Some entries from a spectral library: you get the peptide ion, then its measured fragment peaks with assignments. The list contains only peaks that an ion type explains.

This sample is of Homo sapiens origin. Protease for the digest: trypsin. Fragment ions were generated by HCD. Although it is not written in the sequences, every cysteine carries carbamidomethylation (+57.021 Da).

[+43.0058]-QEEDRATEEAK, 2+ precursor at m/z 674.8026
  (129.1023 661) <y1-H2O>
  (130.0864 466) <y1-NH3>
  (144.0770 155) <a1>
  (147.1130 822) <y1>
  (172.0719 359) <b1>
  (200.1394 127) <y2-H2O>
  (218.1500 999) <y2>
  (241.0820 81) <internal EE-H2O>
  (259.0925 75) <internal EE>
  (284.0874 90) <b2-NH3>
  (329.1815 256) <y3-H2O>
  (347.1933 154) <y3>
  (402.7137 173) <y7 2+>
  (476.2351 67) <y4>
  (577.2840 87) <y5>
  (648.3210 85) <y6>
  (666.2896 774) <precursor-NH3 2+>
  (684.2544 65) <b5-NH3>
  (755.2935 69) <b6-NH3>
  (804.4238 75) <y7>
  (856.3417 143) <b7-NH3>
  (873.3674 85) <b7>
  (919.4481 70) <y8>
  (985.3871 429) <b8-NH3>
  (1002.4131 248) <b8>
  (1048.4911 162) <y9>
  (1103.4625 148) <a9>
  (1114.4291 591) <b9-NH3>
  (1131.4558 369) <b9>
  (1174.4930 77) <a10>
  (1177.5333 269) <y10>
  (1185.4669 183) <b10-NH3>
  (1202.4912 106) <b10>
Match probability: 99%

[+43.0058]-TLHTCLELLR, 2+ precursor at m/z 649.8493
  (145.0609 62) <b1>
  (158.0925 44) <y1-NH3>
  (175.1191 261) <y1>
  (223.1551 56) <internal LH-CO>
  (239.1137 113) <internal HT>
  (240.1343 67) <b2-H2O>
  (243.1340 43) <internal LE>
  (251.1501 92) <internal LH>
  (271.1764 38) <y2-NH3>
  (352.1983 111) <internal LHT>
  (367.2092 64) <a3>
  (395.2037 88) <b3>
  (401.2870 123) <y3>
  (403.1649 38) <internal CLE>
  (496.2523 48) <b4>
  (504.2118 41) <internal TCLE>
  (512.2736 551) <y8-H2O 2+>
  (521.2791 325) <y8 2+>
  (530.3293 82) <y4>
  (568.8156 65) <y9-H2O 2+>
  (577.8211 32) <y9 2+>
  (640.8405 43) <precursor-H2O 2+>
  (643.4142 106) <y5>
  (803.4446 399) <y6>
  (886.4824 57) <y7-H2O>
  (898.4106 33) <b7>
  (904.4920 999) <y7>
  (1023.5431 61) <y8-H2O>
  (1024.5326 49) <y8-NH3>
  (1041.5513 308) <y8>
Match probability: 99%

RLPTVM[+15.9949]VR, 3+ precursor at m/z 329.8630
  (112.0873 52) <imm. R-NH3>
  (157.1085 152) <y1-H2O>
  (158.0925 72) <y1-NH3>
  (175.1189 515) <y1>
  (242.1974 150) <a2>
  (270.1923 999) <b2>
  (274.1873 456) <y2>
  (357.2241 736) <y3-CH4SO>
  (421.2225 696) <y3>
  (440.2984 142) <a4>
  (450.2827 435) <b4-H2O>
  (456.2925 306) <y4-CH4SO>
  (468.2930 472) <b4>
  (520.2914 186) <y4>
  (539.3673 45) <a5>
  (549.3525 50) <b5-H2O>
  (567.3615 82) <b5>
  (603.3304 54) <y5-H2O>
  (621.3386 63) <y5>
Match probability: 90%

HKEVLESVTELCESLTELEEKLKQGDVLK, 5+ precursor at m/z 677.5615
  (129.1018 340) <y1-H2O>
  (130.0859 93) <y1-NH3>
  (133.0426 423) <imm. C(cam)>
  (147.1124 247) <y1>
  (159.1124 186) <internal SV-CO>
  (173.1278 133) <internal VT-CO>
  (187.1074 102) <internal SV>
  (201.1225 113) <internal VT>
  (203.1021 290) <internal TE-CO>
  (215.1385 212) <internal LT>
  (231.0968 562) <internal TE>
  (243.1330 198) <internal LE>
  (260.1961 183) <y2>
  (274.1209 113) <internal LC>
  (290.0796 261) <internal CE>
  (344.1805 225) <internal TEL>
  (359.1005 133) <internal CES-H2O>
  (359.2643 183) <y3>
  (377.1115 179) <internal CES>
  (403.2123 106) <b7-H2O 2+>
  (412.2170 141) <b7 2+>
  (461.7518 104) <b8 2+>
  (494.2700 117) <b4>
  (503.2697 258) <b9-H2O 2+>
  (512.2753 240) <b9 2+>
  (531.3127 161) <y5>
  (567.7914 275) <b10-H2O 2+>
  (576.7964 465) <b10 2+>
  (607.3542 145) <b5>
  (624.3346 98) <b11-H2O 2+>
  (633.3376 319) <b11 2+>
  (643.8679 174) <y11 2+>
  (659.3724 164) <y6>
  (700.4089 364) <y12 2+>
  (713.3546 116) <b12 2+>
  (736.3965 199) <b6>
  (764.9315 348) <y13 2+>
  (787.4644 232) <y7>
  (812.3851 132) <b14-H2O 2+>
  (815.4546 999) <y14 2+>
  (823.4283 160) <b7>
  (871.9963 286) <y15 2+>
  (900.5495 191) <y8>
  (906.5085 125) <y16-H2O 2+>
  (915.5118 535) <y16 2+>
  (922.4958 142) <b8>
  (971.0314 137) <y17-H2O 2+>
  (980.0342 349) <y17 2+>
  (980.5339 456) <y17 2+ isotope>
  (1028.6459 155) <y9>
  (1060.0476 293) <y18 2+>
  (1116.5879 125) <y19 2+>
  (1152.5852 155) <b10>
  (1157.6858 127) <y10>
  (1286.7330 141) <y11>
Match probability: 99%

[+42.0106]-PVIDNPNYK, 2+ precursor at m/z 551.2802
  (112.0751 999) <a1>
  (129.1015 47) <y1-H2O>
  (130.0858 22) <y1-NH3>
  (136.0754 77) <imm. Y>
  (147.1123 64) <y1>
  (211.1434 418) <a2>
  (212.1015 63) <internal NP>
  (221.1272 83) <b2-H2O>
  (239.1383 285) <b2>
  (310.1746 55) <y2>
  (343.1613 29) <internal IDN>
  (352.2238 32) <b3>
  (375.1669 29) <internal PNY>
  (441.1710 19) <internal DNPN>
  (467.2453 46) <b4>
  (504.2435 43) <y4-NH3>
  (521.2700 211) <y4>
  (581.2912 72) <b5>
  (635.3115 118) <y5>
  (750.3372 216) <y6>
  (846.4009 22) <y7-NH3>
  (863.4225 608) <y7>
  (962.4902 382) <y8>
Match probability: 99%